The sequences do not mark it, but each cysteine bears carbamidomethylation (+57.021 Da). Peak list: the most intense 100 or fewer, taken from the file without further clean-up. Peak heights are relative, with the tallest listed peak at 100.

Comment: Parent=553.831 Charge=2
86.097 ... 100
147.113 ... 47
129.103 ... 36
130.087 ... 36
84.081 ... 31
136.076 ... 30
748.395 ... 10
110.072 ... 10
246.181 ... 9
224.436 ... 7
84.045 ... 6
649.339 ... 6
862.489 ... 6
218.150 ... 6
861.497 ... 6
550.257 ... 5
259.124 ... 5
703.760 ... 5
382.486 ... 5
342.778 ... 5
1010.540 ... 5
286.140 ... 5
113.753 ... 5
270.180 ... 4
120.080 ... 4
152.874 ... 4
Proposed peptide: [Formyl]-VGLDHVVLVK (moderate)
Measured neutral mass: 1105.647 Da
Ion assignments:
86.097: L/I immonium
147.113: y1
129.103: y1-H2O
130.087: y1-NH3
84.081: K-NH3 immonium
748.395: b7
110.072: H immonium
246.181: y2
649.339: b6
861.497: b8
550.257: b5
286.140: internal-GLD
270.180: a3

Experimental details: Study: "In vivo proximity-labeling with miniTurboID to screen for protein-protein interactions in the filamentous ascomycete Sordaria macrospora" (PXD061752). Sample origin: Sordaria macrospora. Experimental condition: material: mycelium, biotin affinity-enriched proteins; medium: Biomalt maize medium. Digestion of the proteins employed trypsin. The experiment used Q Exactive HF as its mass spectrometer. The peak lists were processed by MaxQuant, which moves fragments of known charge to their 1+ m/z.